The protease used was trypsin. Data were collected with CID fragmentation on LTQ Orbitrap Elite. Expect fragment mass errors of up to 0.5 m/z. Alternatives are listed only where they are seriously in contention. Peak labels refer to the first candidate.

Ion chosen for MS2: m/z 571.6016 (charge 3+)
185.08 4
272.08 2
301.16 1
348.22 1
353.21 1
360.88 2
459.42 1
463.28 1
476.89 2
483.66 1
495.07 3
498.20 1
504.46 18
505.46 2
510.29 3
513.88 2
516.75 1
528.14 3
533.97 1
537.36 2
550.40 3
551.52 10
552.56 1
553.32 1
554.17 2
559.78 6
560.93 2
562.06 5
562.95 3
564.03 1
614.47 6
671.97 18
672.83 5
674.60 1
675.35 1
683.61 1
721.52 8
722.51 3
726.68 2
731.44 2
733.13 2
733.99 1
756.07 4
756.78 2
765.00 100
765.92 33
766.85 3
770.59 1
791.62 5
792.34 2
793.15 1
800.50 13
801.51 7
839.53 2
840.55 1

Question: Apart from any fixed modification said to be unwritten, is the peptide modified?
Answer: None.

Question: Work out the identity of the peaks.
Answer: 550.40 is y9++, 671.97 is y11++, 721.52 is y12++, 765.00 is y13++, 800.50 is y14++, 185.08 is b2, 504.46 is y13-H2O+++, 551.52 is b10-H2O++

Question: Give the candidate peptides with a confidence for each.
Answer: LASVDQFRDSMDNSK
Est. probability: 99%

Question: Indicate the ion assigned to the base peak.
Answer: What appears at m/z 765.00 is y13++, namely the last 13 residues (SVDQFRDSMDNSK), charge 2+.

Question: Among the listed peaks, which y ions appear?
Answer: y9, y11, y12, y13 and y14.